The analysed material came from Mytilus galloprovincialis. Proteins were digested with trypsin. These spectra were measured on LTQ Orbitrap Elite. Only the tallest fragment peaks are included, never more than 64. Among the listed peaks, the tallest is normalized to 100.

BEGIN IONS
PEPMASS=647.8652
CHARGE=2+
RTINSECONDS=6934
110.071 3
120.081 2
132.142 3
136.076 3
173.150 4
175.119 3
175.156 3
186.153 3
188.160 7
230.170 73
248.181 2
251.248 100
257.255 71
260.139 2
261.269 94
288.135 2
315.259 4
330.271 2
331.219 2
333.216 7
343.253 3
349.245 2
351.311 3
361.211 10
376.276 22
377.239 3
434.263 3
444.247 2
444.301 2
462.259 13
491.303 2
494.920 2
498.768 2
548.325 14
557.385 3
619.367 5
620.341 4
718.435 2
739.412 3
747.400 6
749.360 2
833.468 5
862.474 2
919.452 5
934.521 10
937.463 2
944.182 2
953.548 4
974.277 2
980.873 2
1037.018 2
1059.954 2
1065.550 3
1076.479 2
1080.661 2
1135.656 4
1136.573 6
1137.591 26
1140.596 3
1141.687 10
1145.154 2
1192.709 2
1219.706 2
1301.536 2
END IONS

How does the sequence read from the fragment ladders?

The precursor, m/z 647.8652 with charge state 2+, has neutral mass 1293.716 Da.

The y ladder begins at 19.018 (water plus a proton) and is read from the C-terminus:
y1 376.276: +357.258 = K(+229.16)
y2 491.303: +115.027 = D
y3 548.325: +57.022 = G
y5 833.468: +285.143 = maybe E + R, or V + W; order not shown
y6 934.521: +101.053 = T
From the final y ion to the whole peptide (MH+): 360.20 = M with the terminal +229.16

Series: b; read from: N-terminus; start: a proton (1.007):
b1 361.211: +360.204 = M with the terminal +229.16
b2 462.259: +101.048 = T
b4 747.400: +285.141 = maybe E + R, or V + W; order not shown
b6 919.452: +172.052 = maybe D + G; order not shown
Step from the last b ion to MH+ less water: 357.26 = K(+229.16)

Reading, N- to C-terminus: (tmt)-MT[285.141 Da]GDK(tmt) (unresolved stretches are given as masses).

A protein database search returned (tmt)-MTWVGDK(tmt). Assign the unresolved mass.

285.141: WV, 285.148 by calculation
Peptide mass: 1293.716 Da (calculated).

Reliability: 0.95
Interpreted peaks: 230.170 -> tag ion, 333.216 -> a1, 361.211 -> b1, 376.276 -> y1, 434.263 -> a2, 444.247 -> b2-H2O, 462.259 -> b2, 491.303 -> y2, 548.325 -> y3, 620.341 -> a3, 747.400 -> b4, 833.468 -> y5, 919.452 -> b6, 934.521 -> y6